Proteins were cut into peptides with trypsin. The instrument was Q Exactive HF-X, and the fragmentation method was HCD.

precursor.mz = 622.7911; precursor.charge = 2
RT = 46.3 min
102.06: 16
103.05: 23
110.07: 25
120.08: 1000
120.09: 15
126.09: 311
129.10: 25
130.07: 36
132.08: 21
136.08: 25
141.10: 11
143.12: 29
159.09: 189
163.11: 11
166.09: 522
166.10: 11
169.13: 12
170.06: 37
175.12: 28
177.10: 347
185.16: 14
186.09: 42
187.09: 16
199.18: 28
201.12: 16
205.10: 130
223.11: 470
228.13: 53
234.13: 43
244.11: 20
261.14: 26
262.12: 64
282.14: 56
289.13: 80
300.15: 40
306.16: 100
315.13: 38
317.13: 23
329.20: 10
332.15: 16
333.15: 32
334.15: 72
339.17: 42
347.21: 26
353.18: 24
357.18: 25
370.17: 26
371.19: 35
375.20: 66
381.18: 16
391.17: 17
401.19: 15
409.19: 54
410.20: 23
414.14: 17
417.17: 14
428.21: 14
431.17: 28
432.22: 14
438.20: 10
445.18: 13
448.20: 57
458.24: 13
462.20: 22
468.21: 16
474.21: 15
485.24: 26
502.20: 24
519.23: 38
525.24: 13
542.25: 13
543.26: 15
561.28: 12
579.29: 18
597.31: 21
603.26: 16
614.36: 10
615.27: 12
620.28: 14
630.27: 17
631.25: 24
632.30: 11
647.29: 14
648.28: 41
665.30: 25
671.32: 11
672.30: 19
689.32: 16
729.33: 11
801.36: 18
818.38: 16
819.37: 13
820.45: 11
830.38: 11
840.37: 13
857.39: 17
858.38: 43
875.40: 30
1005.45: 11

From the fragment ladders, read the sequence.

Precursor record: m/z 622.7911 | charge 2+ | neutral mass 1243.568 Da.

y ions, from the C-terminus, starting at water plus a proton (19.018):
y1 166.09: +147.07 = F
y2 223.11: +57.02 = G
y3 370.17: +147.06 = F
y5 597.31: +227.14 = possibly A + R, or L/I + N, or Q + V
Last y ion to whole peptide (MH+): 647.26 = a gap that this step does not resolve

Here is the b series, read from the N-terminus and starting from a proton (1.007):
b2 334.15: +333.14 = possibly F + W
b3 448.20: +114.05 = N
b4 519.23: +71.03 = A
b5 648.28: +129.05 = E
b 818.38: +170.10 = possibly A + V, or G + L/I
b 875.40: +57.02 = G
Taking water and the last b ion from MH+ leaves 351.16 = a gap that this step does not resolve

Together the steps give [333.14 Da]NAE[170.10 Da]GFGF, with each open stretch written as its mass.

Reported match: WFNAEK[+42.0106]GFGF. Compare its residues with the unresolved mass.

The gap of 333.14 is WF, calculated 333.148.
The gap of 170.10 is K[+42.0106], calculated 170.106.
The whole peptide comes to 1243.566 Da, against 1243.568 measured.

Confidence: 0.99
Fragment ions: 102.06 = immonium E | 120.08 = immonium F | 126.09 = immonium K(ac)-NH3 | 143.12 = immonium K(ac) | 159.09 = immonium W | 166.09 = y1 | 186.09 = NA internal | 205.10 = y2-H2O | 223.11 = y2 | 228.13 = K[+42.0106]G internal | 262.12 = FN internal | 282.14 = EK[+42.0106]-H2O internal | 300.15 = EK[+42.0106] internal | 306.16 = a2 | 315.13 = NAE internal | 333.15 = FNA internal | 334.15 = b2 | 339.17 = EK[+42.0106]G-H2O internal | 353.18 = AEK[+42.0106]-H2O internal | 357.18 = EK[+42.0106]G internal | 370.17 = y3 | 371.19 = AEK[+42.0106] internal | 375.20 = K[+42.0106]GF internal | 401.19 = b6-NH3 2+ | 409.19 = y4-H2O | 428.21 = AEK[+42.0106]G internal | 431.17 = b3-NH3 | 432.22 = K[+42.0106]GFG internal | 448.20 = b3 | 462.20 = FNAE internal | 485.24 = NAEK[+42.0106] internal | 502.20 = b4-NH3 | 519.23 = b4 | 597.31 = y5 | 620.28 = a5 | 630.27 = b5-H2O | 631.25 = b5-NH3 | 648.28 = b5 | 801.36 = b6-NH3 | 818.38 = b6 | 857.39 = b7-H2O | 858.38 = b7-NH3 | 875.40 = b7 | 1005.45 = b8-NH3